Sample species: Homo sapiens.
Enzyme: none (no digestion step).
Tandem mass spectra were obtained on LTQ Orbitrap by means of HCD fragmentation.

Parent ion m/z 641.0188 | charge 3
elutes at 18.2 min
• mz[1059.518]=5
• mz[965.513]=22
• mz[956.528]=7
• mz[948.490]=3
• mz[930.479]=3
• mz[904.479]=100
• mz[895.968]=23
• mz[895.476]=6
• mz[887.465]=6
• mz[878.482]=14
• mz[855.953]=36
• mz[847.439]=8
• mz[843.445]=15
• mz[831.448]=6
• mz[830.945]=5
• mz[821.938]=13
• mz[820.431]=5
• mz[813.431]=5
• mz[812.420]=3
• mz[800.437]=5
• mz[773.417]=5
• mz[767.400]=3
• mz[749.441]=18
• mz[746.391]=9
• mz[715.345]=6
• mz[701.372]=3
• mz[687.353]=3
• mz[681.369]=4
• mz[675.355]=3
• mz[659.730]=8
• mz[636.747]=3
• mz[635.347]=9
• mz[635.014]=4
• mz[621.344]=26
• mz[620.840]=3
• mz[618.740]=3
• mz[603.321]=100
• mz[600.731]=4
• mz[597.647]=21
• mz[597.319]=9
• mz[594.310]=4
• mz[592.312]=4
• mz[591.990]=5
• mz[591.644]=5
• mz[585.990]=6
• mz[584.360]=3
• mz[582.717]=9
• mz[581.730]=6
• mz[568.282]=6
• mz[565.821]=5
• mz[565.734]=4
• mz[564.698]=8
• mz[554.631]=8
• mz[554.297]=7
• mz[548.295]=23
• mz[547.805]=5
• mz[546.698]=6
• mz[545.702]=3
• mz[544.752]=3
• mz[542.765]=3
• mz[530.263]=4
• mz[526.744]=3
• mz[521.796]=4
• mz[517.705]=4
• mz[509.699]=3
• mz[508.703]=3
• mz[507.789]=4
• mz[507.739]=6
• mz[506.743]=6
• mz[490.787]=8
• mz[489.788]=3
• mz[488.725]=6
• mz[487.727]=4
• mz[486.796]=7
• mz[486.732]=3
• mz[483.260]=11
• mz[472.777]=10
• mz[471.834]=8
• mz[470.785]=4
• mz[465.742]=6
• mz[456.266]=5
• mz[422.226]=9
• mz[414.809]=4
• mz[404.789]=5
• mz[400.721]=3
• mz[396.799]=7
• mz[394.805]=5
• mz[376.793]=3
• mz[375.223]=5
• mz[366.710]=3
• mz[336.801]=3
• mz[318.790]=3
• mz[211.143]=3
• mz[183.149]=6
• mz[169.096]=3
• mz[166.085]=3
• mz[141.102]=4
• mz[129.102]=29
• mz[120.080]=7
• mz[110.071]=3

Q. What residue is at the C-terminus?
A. That is phenylalanine (F).

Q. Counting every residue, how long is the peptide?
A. Residues: 16.

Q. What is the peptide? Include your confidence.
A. IPANREFKSEKGRNKF (99%)

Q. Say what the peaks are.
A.
120.080 → imm F
166.085 → y1
183.149 → a2
211.143 → b2
366.710 → y6-17^2
375.223 → y6^2
456.266 → internal-KGRN
483.260 → y8^2
568.282 → internal-PANRE
603.321 → y15^3
620.840 → y10^2
621.344 → y5
635.014 → precursor-18^3
635.347 → precursor-17^3
681.369 → b6
715.345 → internal-PANREF
749.441 → y6
820.431 → y13^2
847.439 → y14-17^2
855.953 → y14^2
878.482 → y7
895.476 → y15-18^2
895.968 → y15-17^2
904.479 → y15^2
948.490 → y8-17
956.528 → b8
965.513 → y8